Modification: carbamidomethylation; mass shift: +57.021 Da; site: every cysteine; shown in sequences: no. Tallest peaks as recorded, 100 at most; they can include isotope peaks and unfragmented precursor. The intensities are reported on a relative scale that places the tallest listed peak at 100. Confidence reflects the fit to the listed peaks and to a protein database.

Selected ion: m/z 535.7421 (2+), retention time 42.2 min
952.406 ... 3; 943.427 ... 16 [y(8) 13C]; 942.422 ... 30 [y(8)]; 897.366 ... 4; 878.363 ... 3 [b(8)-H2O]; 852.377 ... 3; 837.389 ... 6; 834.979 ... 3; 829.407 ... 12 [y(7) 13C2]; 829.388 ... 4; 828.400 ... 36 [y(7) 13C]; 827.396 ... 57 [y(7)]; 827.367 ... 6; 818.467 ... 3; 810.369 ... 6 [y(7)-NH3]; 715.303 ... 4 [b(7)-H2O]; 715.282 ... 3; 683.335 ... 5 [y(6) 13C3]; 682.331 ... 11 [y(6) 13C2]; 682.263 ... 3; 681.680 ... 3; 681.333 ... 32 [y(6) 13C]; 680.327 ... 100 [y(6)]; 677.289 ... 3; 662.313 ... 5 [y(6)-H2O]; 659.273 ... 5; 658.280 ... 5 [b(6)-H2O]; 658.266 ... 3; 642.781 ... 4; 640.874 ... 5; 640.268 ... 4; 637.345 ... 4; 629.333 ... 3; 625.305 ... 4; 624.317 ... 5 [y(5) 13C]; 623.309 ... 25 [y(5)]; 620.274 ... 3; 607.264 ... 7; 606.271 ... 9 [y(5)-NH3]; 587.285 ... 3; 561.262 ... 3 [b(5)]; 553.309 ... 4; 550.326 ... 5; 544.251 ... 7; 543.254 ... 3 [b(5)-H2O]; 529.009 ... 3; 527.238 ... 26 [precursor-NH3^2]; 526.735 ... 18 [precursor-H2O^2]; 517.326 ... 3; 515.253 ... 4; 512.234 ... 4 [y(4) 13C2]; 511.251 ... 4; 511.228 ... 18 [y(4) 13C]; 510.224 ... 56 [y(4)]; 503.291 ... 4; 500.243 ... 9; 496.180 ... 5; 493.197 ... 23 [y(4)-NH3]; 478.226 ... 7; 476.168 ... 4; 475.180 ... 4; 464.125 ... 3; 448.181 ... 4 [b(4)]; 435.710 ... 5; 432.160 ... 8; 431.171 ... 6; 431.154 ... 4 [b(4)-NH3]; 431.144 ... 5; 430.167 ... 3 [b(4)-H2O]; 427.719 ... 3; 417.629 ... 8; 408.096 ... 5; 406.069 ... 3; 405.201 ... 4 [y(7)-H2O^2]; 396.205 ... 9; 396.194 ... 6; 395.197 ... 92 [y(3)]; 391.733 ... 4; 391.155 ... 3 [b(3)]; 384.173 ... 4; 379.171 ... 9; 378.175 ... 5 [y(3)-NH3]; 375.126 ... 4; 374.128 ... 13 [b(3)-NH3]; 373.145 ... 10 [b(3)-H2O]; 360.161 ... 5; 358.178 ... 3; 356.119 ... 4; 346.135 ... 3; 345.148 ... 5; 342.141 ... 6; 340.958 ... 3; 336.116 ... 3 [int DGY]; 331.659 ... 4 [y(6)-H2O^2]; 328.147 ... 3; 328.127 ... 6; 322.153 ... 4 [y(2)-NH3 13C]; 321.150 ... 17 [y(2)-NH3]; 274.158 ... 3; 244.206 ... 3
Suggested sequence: QDFGLDGYR
ID confidence: firm, 99%
PTMs: none
Monoisotopic mass: 1069.4829 Da
Mass error: -12.3 ppm
Matched intensity: 71%
Backbone bonds with an ion: 6 of 8
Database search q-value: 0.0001
Precursor neutral mass: 1069.470 Da
Cleavage: one end was not made by the enzyme
Order not shown by the fragments: G7-R9

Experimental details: Proteins were subjected to digestion with trypsin. The measurements were made on timsTOF Pro.